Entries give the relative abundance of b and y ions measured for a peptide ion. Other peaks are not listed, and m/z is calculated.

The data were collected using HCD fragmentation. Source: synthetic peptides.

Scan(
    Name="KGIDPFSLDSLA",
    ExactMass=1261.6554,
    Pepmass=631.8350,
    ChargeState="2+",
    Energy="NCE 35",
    peaks=[(186.124,1,"b2"),(203.139,51,"y2"),(290.171,6,"y3"),(299.208,11,"b3"),(329.682,2,"b6 2+"),(373.198,11,"b7 2+"),(405.198,2,"y4"),(414.235,72,"b4"),(429.740,3,"b8 2+"),(487.253,13,"b9 2+"),(511.287,5,"b5"),(530.769,25,"b10 2+"),(587.311,2,"b11 2+"),(658.356,41,"b6"),(745.388,71,"b7"),(849.435,2,"y8"),(858.472,36,"b8"),(973.499,50,"b9"),(1060.531,100,"b10"),(1173.615,3,"b11")]
)

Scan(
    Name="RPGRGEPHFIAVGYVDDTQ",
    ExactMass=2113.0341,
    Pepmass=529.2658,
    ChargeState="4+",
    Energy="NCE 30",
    peaks=[(147.076,72,"y1"),(248.124,21,"y2"),(254.161,1,"b2"),(296.491,4,"b8 3+"),(327.178,5,"b6 2+"),(345.514,17,"b9 3+"),(363.151,1,"y3"),(383.209,16,"b10 3+"),(406.888,30,"b11 3+"),(439.911,6,"b12 3+"),(444.233,32,"b8 2+"),(458.918,29,"b13 3+"),(478.178,1,"y4"),(513.272,4,"b14 3+"),(517.768,27,"b9 2+"),(546.295,1,"b15 3+"),(574.310,16,"b10 2+"),(577.246,1,"y5"),(584.637,5,"b16 3+"),(609.828,41,"b11 2+"),(622.980,3,"b17 3+"),(653.348,2,"b6"),(656.662,3,"b18 3+"),(659.362,25,"b12 2+"),(687.873,100,"b13 2+"),(769.405,75,"b14 2+"),(818.939,11,"b15 2+"),(876.452,12,"b16 2+"),(933.966,14,"b17 2+")]
)

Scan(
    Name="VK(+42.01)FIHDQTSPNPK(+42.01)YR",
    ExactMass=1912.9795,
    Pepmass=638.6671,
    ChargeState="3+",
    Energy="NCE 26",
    peaks=[(175.119,3,"y1"),(270.181,25,"b2"),(303.174,17,"y4 2+"),(338.182,4,"y2"),(360.195,2,"y5 2+"),(391.713,4,"b6 2+"),(408.722,76,"y6 2+"),(417.250,5,"b3"),(452.238,10,"y7 2+"),(455.743,15,"b7 2+"),(506.267,19,"b8 2+"),(508.288,2,"y3"),(530.334,1,"b4"),(549.783,8,"b9 2+"),(605.341,67,"y4"),(655.330,2,"b11 2+"),(667.393,3,"b5"),(692.834,13,"y11 2+"),(719.383,16,"y5"),(749.376,5,"y12 2+"),(782.420,7,"b6"),(816.436,100,"y6"),(822.910,49,"y13 2+"),(903.468,18,"y7"),(907.963,24,"y14 2+"),(910.478,11,"b7"),(1004.516,9,"y8"),(1011.526,9,"b8"),(1098.558,27,"b9"),(1132.575,3,"y9"),(1247.601,3,"y10"),(1309.654,3,"b11")]
)

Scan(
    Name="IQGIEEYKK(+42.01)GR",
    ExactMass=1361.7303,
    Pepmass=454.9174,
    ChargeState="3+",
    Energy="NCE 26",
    peaks=[(232.140,4,"y2"),(242.150,9,"b2"),(299.171,3,"b3"),(347.206,6,"y5 2+"),(402.246,7,"y3"),(411.727,3,"y6 2+"),(476.248,11,"y7 2+"),(530.341,6,"y4"),(532.790,5,"y8 2+"),(561.301,100,"y9 2+"),(625.330,30,"y10 2+"),(693.404,8,"y5"),(822.447,6,"y6"),(951.489,8,"y7")]
)

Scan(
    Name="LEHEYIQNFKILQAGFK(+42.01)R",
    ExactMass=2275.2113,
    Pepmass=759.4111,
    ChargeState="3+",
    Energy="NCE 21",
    peaks=[(175.119,7,"y1"),(243.134,7,"b2"),(380.193,39,"b3"),(509.235,39,"b4"),(549.314,50,"y4"),(551.840,7,"y9 2+"),(620.352,50,"y5"),(651.828,11,"b10 2+"),(672.299,11,"b5"),(682.396,11,"y11 2+"),(708.370,96,"b11 2+"),(746.425,25,"y12 2+"),(748.410,93,"y6"),(764.912,54,"b12 2+"),(785.383,25,"b6"),(802.967,39,"y13 2+"),(828.941,43,"b13 2+"),(861.494,61,"y7"),(864.459,54,"b14 2+"),(884.499,100,"y14 2+"),(949.020,96,"y15 2+"),(974.578,43,"y8"),(1017.550,36,"y16 2+"),(1027.484,7,"b8"),(1174.553,25,"b9")]
)

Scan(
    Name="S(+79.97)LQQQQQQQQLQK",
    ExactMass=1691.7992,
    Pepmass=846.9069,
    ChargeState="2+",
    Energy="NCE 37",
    peaks=[(147.113,69,"y1"),(275.171,70,"y2"),(281.090,14,"b2"),(388.255,100,"y3"),(409.148,38,"b3"),(516.314,84,"y4"),(537.207,8,"b4"),(644.373,66,"y5"),(665.265,4,"b5"),(772.431,69,"y6"),(900.490,54,"y7"),(1028.548,59,"y8"),(1156.607,39,"y9"),(1284.666,42,"y10")]
)

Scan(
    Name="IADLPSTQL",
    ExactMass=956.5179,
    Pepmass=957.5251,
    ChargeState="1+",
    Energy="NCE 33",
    peaks=[(185.128,9,"b2"),(260.160,17,"y2"),(300.155,92,"b3"),(361.208,16,"y3"),(413.239,7,"b4"),(448.240,6,"y4"),(510.292,3,"b5"),(545.293,100,"y5"),(658.377,7,"y6"),(698.372,1,"b7"),(826.430,3,"b8")]
)

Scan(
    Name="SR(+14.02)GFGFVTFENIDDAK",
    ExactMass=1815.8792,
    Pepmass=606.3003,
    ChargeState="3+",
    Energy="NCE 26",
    peaks=[(147.113,4,"y1"),(218.150,15,"y2"),(333.177,11,"y3"),(333.672,8,"b6 2+"),(383.206,9,"b7 2+"),(402.690,1,"y7 2+"),(433.730,37,"b8 2+"),(448.204,23,"y4"),(462.246,3,"b4"),(476.225,24,"y8 2+"),(507.264,5,"b9 2+"),(519.267,6,"b5"),(526.748,19,"y9 2+"),(561.288,17,"y5"),(571.785,5,"b10 2+"),(576.283,1,"y10 2+"),(628.807,5,"b11 2+"),(666.336,100,"b6"),(675.331,64,"y6"),(685.349,3,"b12 2+"),(765.404,86,"b7"),(804.373,89,"y7"),(866.452,46,"b8"),(951.442,70,"y8"),(1013.520,9,"b9"),(1052.490,68,"y9"),(1142.563,4,"b10")]
)

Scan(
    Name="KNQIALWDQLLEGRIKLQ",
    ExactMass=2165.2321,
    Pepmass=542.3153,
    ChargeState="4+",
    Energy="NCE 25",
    peaks=[(147.076,9,"y1"),(242.648,3,"b4 2+"),(260.160,3,"y2"),(278.166,16,"b5 2+"),(334.708,6,"b6 2+"),(357.735,3,"y6 2+"),(371.204,7,"b3"),(399.915,3,"y10 3+"),(422.256,6,"y7 2+"),(427.748,12,"b7 2+"),(438.258,9,"y11 3+"),(478.798,28,"y8 2+"),(484.288,18,"b4"),(500.284,43,"y12 3+"),(535.340,31,"y9 2+"),(537.979,16,"y13 3+"),(549.291,4,"b9 2+"),(555.325,51,"b5"),(599.369,37,"y10 2+"),(605.833,3,"b10 2+"),(636.367,6,"b16 3+"),(656.883,100,"y11 2+"),(668.409,66,"b6"),(714.462,1,"y6"),(749.922,69,"y12 2+"),(806.464,19,"y13 2+"),(841.983,4,"y14 2+"),(843.505,1,"y7"),(854.488,4,"b7"),(969.515,3,"b8")]
)

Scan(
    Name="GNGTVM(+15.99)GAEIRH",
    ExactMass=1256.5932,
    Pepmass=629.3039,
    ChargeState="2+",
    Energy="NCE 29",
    peaks=[(156.077,36,"y1"),(172.072,11,"b2"),(229.093,10,"b3"),(312.178,29,"y2"),(330.141,16,"b4"),(415.203,19,"y7 2+"),(425.262,28,"y3"),(429.209,6,"b5"),(464.737,24,"y8 2+"),(515.261,16,"y9 2+"),(543.772,37,"y10 2+"),(551.769,3,"b11 2+"),(554.305,28,"y4"),(576.245,3,"b6"),(600.793,5,"y11 2+"),(625.342,12,"y5"),(682.363,100,"y6"),(829.398,97,"y7"),(833.346,3,"b9"),(928.467,36,"y8"),(946.430,2,"b10"),(1029.515,6,"y9"),(1086.536,10,"y10"),(1102.531,14,"b11")]
)